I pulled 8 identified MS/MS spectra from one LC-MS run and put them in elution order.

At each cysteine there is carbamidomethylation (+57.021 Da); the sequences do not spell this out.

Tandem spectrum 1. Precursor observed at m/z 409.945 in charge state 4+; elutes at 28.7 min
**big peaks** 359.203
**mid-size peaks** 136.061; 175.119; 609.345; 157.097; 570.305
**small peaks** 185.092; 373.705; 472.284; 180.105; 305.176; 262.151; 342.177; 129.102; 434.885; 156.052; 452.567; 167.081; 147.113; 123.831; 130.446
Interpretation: SPSQNS(+79.97)PIHHIPSR
Conf.: 95%
Mods: phosphorylation on S6
Calculated monoisotopic mass: 1635.7519 Da
Organism: Homo sapiens
Neutral mass: 1635.751 Da
Ions assigned:
| m/z | ion |
|---|---|
| 175.119 | y1 |
| 262.151 | y2 |
| 359.203 | y3 |
| 180.105 | y3 2+ |
| 472.284 | y4 |
| 609.345 | y5 |
| 305.176 | y5 2+ |
| 373.705 | y6 2+ |
| 185.092 | b2 |
| 342.177 | y3-NH3 |
| 570.305 | y10-H3PO4 2+ |
| 167.081 | b2-H2O |
| 157.097 | a2 |

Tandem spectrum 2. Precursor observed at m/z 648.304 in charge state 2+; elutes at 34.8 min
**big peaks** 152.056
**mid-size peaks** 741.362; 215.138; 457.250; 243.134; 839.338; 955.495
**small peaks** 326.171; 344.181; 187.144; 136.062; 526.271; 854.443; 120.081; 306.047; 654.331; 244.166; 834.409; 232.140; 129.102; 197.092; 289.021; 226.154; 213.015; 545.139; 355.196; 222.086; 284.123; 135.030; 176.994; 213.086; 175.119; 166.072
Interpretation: LETLSQS(+79.97)PQGR
Conf.: 99%
Mods: phosphorylation on S7
Calculated monoisotopic mass: 1294.5918 Da
Organism: Homo sapiens
Neutral mass: 1294.593 Da
Ions assigned:
| m/z | ion |
|---|---|
| 175.119 | y1 |
| 232.140 | y2 |
| 457.250 | y4 |
| 243.134 | b2 |
| 344.181 | b3 |
| 526.271 | y5-H3PO4 |
| 654.331 | y6-H3PO4 |
| 741.362 | y7-H3PO4 |
| 854.443 | y8-H3PO4 |
| 955.495 | y9-H3PO4 |
| 326.171 | b3-H2O |
| 215.138 | a2 |

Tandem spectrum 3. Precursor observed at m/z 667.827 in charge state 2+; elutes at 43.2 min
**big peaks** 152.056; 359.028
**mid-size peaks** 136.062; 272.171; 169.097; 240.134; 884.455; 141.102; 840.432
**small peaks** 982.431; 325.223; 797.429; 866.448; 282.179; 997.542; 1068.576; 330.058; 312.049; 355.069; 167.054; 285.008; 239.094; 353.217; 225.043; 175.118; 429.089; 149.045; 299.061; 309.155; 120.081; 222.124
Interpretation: APALSGANLTS(+79.97)PR
Conf.: 85%
Other contenders: none of these (15%)
Mods: phosphorylation on S11
Calculated monoisotopic mass: 1333.6391 Da
Organism: Homo sapiens
Neutral mass: 1333.639 Da
Ions assigned:
| m/z | ion |
|---|---|
| 175.118 | y1 |
| 272.171 | y2 |
| 982.431 | y9 |
| 169.097 | b2 |
| 240.134 | b3 |
| 353.217 | b4 |
| 797.429 | y8-H3PO4 |
| 884.455 | y9-H3PO4 |
| 997.542 | y10-H3PO4 |
| 1068.576 | y11-H3PO4 |
| 222.124 | b3-H2O |
| 141.102 | a2 |
| 325.223 | a4 |
| 282.179 | internal PAL |

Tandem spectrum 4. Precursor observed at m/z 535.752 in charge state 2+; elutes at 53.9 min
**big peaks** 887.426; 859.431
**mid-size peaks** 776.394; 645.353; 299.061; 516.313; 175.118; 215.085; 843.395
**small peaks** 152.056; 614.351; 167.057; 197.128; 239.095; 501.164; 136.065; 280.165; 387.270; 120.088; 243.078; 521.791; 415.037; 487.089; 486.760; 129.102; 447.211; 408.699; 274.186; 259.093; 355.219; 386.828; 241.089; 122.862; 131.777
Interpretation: IT(+79.97)MEELVR
Conf.: 99%
Mods: phosphorylation on T2
Calculated monoisotopic mass: 1069.4879 Da
Organism: Homo sapiens
Neutral mass: 1069.489 Da
Ions assigned:
| m/z | ion |
|---|---|
| 175.118 | y1 |
| 274.186 | y2 |
| 387.270 | y3 |
| 516.313 | y4 |
| 645.353 | y5 |
| 776.394 | y6 |
| 859.431 | y7-H3PO4 |
| 197.128 | b2-H3PO4 |
| 486.760 | parent-H3PO4 2+ |
| 259.093 | internal EE |

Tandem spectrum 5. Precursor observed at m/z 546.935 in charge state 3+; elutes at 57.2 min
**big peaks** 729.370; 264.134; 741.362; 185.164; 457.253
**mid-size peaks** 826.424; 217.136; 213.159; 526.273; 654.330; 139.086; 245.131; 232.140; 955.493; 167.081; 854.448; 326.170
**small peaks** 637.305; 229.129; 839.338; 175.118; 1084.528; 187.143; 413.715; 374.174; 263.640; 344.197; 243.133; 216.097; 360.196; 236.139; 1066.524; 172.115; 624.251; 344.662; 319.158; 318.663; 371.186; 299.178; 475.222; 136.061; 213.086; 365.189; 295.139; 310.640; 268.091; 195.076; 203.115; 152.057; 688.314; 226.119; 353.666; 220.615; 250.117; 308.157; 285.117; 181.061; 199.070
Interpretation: LVMLETLSQS(+79.97)PQGR
Conf.: 99%
Mods: phosphorylation on S10
Calculated monoisotopic mass: 1637.7848 Da
Organism: Homo sapiens
Neutral mass: 1637.783 Da
Ions assigned:
| m/z | ion |
|---|---|
| 175.118 | y1 |
| 232.140 | y2 |
| 360.196 | y3 |
| 457.253 | y4 |
| 229.129 | y4 2+ |
| 624.251 | y5 |
| 839.338 | y7 |
| 213.159 | b2 |
| 344.197 | b3 |
| 220.615 | y4-NH3 2+ |
| 526.273 | y5-H3PO4 |
| 263.640 | y5-H3PO4 2+ |
| 654.330 | y6-H3PO4 |
| 741.362 | y7-H3PO4 |
| 371.186 | y7-H3PO4 2+ |
| 854.448 | y8-H3PO4 |
| 955.493 | y9-H3PO4 |
| 1084.528 | y10-H3PO4 |
| 185.164 | a2 |
| 216.097 | internal SQ |
| 217.136 | internal ML-CO |
| 226.119 | internal PQ |
| 243.133 | internal LE |
| 245.131 | internal ML |
| 374.174 | internal MLE |
| 475.222 | internal MLET |

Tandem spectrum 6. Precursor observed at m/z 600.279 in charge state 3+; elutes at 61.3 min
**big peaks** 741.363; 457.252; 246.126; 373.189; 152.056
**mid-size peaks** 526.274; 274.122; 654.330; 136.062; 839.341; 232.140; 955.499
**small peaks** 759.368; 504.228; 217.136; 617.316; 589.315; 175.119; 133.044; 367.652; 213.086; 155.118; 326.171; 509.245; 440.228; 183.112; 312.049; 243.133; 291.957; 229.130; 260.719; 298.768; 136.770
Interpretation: CLVMLETLSQS(+79.97)PQGR
Conf.: 99%
Mods: phosphorylation on S11
Calculated monoisotopic mass: 1797.8155 Da
Organism: Homo sapiens
Neutral mass: 1797.815 Da
Ions assigned:
| m/z | ion |
|---|---|
| 175.119 | y1 |
| 232.140 | y2 |
| 457.252 | y4 |
| 229.130 | y4 2+ |
| 839.341 | y7 |
| 274.122 | b2 |
| 373.189 | b3 |
| 504.228 | b4 |
| 617.316 | b5 |
| 440.228 | y4-NH3 |
| 526.274 | y5-H3PO4 |
| 654.330 | y6-H3PO4 |
| 367.652 | y6-H2O 2+ |
| 741.363 | y7-H3PO4 |
| 955.499 | y9-H3PO4 |
| 133.044 | a1 |
| 246.126 | a2 |
| 589.315 | a5 |
| 243.133 | internal LE |

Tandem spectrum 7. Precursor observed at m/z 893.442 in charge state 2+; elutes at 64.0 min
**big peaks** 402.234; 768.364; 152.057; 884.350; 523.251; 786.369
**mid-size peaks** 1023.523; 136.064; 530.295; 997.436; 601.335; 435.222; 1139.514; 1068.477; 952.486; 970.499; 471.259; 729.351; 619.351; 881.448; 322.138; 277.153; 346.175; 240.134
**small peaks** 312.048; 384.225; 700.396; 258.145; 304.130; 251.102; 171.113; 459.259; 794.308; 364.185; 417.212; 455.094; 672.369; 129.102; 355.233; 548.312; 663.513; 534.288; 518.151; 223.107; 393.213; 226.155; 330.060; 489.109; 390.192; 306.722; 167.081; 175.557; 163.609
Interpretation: VASYLLAALGGNSS(+79.97)PSAK
Conf.: 95%
Mods: phosphorylation on S14
Calculated monoisotopic mass: 1784.8710 Da
Organism: Homo sapiens
Neutral mass: 1784.869 Da
Ions assigned:
| m/z | ion |
|---|---|
| 402.234 | y4 |
| 884.350 | y9 |
| 997.436 | y10 |
| 1068.477 | y11 |
| 1139.514 | y12 |
| 171.113 | b2 |
| 258.145 | b3 |
| 534.288 | b5 |
| 129.102 | y1-H2O |
| 384.225 | y4-H2O |
| 471.259 | y5-H3PO4 |
| 729.351 | y8-H3PO4 |
| 786.369 | y9-H3PO4 |
| 970.499 | y11-H3PO4 |
| 240.134 | b3-H2O |
| 700.396 | b7-H2O |
| 304.130 | internal ASY-H2O |
| 322.138 | internal ASY |
| 346.175 | internal SYL-H2O |
| 364.185 | internal SYL |
| 435.222 | internal ASYL |

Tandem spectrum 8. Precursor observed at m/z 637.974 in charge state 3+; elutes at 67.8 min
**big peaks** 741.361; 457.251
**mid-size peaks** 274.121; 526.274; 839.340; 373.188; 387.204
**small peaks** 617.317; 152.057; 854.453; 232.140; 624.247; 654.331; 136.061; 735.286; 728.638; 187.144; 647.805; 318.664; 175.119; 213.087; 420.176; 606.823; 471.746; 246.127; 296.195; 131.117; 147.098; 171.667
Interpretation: ICLVMLETLSQS(+79.97)PQGR
Conf.: 99%
Mods: phosphorylation on S12
Calculated monoisotopic mass: 1910.8995 Da
Organism: Homo sapiens
Neutral mass: 1910.900 Da
Ions assigned:
| m/z | ion |
|---|---|
| 175.119 | y1 |
| 232.140 | y2 |
| 457.251 | y4 |
| 624.247 | y5 |
| 839.340 | y7 |
| 420.176 | y7 2+ |
| 274.121 | b2 |
| 387.204 | b3 |
| 617.317 | b5 |
| 526.274 | y5-H3PO4 |
| 654.331 | y6-H3PO4 |
| 735.286 | y6-NH3 |
| 741.361 | y7-H3PO4 |
| 854.453 | y8-H3PO4 |
| 246.127 | a2 |
| 373.188 | internal CLV |

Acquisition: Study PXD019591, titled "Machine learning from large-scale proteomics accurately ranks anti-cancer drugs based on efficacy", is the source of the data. In terms of species, the sample is from Homo sapiens. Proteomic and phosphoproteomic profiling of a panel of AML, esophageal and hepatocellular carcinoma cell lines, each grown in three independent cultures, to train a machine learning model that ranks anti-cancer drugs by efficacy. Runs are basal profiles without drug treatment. The sample: material: cancer cell line. Digested with trypsin. Acquisition was done on Q Exactive Plus.